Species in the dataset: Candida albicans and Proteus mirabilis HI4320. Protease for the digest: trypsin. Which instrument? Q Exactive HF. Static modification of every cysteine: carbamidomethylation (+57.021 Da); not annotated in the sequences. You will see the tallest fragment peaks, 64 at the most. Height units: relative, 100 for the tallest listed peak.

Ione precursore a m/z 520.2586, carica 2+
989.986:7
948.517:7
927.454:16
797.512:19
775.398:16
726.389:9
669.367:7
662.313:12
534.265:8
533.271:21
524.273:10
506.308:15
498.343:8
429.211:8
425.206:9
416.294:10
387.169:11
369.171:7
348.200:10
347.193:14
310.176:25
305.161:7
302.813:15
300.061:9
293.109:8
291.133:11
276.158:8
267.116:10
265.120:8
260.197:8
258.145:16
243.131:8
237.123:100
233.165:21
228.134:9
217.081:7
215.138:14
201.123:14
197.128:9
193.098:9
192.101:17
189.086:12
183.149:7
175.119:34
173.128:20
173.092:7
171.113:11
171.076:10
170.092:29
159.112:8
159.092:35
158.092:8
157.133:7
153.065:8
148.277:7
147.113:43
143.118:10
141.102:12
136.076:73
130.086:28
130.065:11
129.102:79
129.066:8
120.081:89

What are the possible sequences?
1. TYLEWAEK 99%

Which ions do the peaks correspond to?
129.102 y1-H2O; 130.086 y1-NH3; 136.076 immonium Y; 147.113 y1; 159.092 immonium W; 237.123 a2; 258.145 y2-H2O; 265.120 b2; 276.158 y2; 347.193 y3; 387.169 int(EWA); 429.211 int(LEW); 533.271 y4; 662.313 y5; 775.398 y6

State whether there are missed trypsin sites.
Count: 0.

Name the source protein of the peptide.
Ribosomal RNA large subunit methyltransferase K/L (rlmL, B4EVC6, Proteus mirabilis), residues 571 to 578.

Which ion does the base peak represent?
For m/z 237.123, the assignment is a2: the first 2 residues (TY), charge 1+, minus CO.

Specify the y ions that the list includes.
y1, y2, y3, y4, y5 and y6.